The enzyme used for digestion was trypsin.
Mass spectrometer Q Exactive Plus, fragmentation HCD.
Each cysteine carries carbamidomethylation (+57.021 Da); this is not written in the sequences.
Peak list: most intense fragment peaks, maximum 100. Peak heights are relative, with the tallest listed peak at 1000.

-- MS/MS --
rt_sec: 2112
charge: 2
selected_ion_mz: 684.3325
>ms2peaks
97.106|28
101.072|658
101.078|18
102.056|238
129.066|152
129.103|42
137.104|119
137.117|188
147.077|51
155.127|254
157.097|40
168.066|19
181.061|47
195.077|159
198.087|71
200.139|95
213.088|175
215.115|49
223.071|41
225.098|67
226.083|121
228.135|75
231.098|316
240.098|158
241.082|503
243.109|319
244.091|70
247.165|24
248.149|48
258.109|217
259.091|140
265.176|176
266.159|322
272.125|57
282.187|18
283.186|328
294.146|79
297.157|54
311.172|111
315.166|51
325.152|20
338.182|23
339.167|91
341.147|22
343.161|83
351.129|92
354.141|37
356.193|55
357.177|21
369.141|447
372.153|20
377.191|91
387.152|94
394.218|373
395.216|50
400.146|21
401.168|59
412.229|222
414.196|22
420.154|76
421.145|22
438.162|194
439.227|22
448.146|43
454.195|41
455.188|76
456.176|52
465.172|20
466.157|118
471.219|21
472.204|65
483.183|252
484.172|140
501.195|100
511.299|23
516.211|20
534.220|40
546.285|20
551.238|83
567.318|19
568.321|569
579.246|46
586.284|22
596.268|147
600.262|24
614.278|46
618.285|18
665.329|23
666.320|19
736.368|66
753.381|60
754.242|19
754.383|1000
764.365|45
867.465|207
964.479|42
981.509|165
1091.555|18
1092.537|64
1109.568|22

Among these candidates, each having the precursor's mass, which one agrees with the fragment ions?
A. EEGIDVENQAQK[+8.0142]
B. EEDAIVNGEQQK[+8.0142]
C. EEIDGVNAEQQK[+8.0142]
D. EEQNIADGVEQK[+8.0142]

EEQNIADGVEQK[+8.0142], listed as D.

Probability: 99%
Labelled peaks: 754.383 y7, 101.072 imm. Q, 568.321 y5, 241.082 b2-18, 369.141 b3-18, 394.218 y3-18, 283.186 y2, 266.159 y2-17, 243.109 int(QN), 231.098 a2, 155.127 y1, 483.183 b4-18, 102.056 a1, 412.229 y3, 258.109 int(EQ), 867.465 y8, 137.117 y1-18, 265.176 y2-18, 981.509 y9, 240.098 int(EQ-18), 596.268 b5-18, 484.172 b4-17, 259.091 b2, 501.195 b4, 200.139 int(NI-28), 387.152 b3, 339.167 int(VEQ-18), 343.161 int(ADGV), 228.135 int(NI), 244.091 int(ADG), 736.368 y7-18, 1092.537 y10-17, 401.168 int(DGVE), 272.125 int(DGV), 356.193 int(QNI), 215.115 int(QN-28), 614.278 b5, 129.103 int(GV-28), 964.479 y9-17, 157.097 int(GV), 354.141 int(EQN-18), 665.329 y6-18, 511.299 y4, 1109.568 y10, 414.196 int(NIAD), 586.284 a5, 357.177 int(VEQ), 372.153 int(EQN), 546.285 y10-18(2+), 666.320 y6-17, 1091.555 y10-18